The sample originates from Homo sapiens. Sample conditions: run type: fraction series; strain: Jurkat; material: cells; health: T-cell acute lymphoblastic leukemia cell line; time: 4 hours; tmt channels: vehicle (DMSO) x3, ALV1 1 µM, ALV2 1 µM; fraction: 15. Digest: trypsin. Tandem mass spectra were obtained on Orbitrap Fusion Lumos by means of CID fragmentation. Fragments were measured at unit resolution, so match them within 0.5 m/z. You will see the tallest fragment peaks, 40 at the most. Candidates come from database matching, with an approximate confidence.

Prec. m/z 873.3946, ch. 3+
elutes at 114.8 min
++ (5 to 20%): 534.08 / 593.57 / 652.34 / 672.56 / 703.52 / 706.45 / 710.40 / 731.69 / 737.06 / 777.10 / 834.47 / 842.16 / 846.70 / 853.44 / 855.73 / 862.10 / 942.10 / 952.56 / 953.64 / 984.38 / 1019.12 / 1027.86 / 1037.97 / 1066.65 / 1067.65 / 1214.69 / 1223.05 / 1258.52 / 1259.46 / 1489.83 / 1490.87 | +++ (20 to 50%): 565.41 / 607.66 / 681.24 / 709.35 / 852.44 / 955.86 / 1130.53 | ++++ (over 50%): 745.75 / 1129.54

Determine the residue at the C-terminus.
Arginine, i.e. R.

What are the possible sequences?
[TMT6plex]-HPEIFVNFM[Oxidation]EPC[Carbamidomethyl]YGSC[Carbamidomethyl]TER, probability 99%

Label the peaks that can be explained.
534.08 is b7(2+) | 607.66 is b8(2+) | 652.34 is y5 | 681.24 is b9(2+) | 703.52 is y11(2+) | 706.45 is b4 | 709.35 is y6 | 710.40 is y6 isotope | 745.75 is b10(2+) | 777.10 is y12(2+) | 952.56 is b6 | 953.64 is b6 isotope | 955.86 is b13(2+) | 984.38 is b14(2+) | 1027.86 is b15(2+) | 1066.65 is b7 | 1067.65 is b7 isotope | 1129.54 is y9 | 1130.53 is y9 isotope | 1258.52 is y10 | 1259.46 is y10 isotope | 1489.83 is b10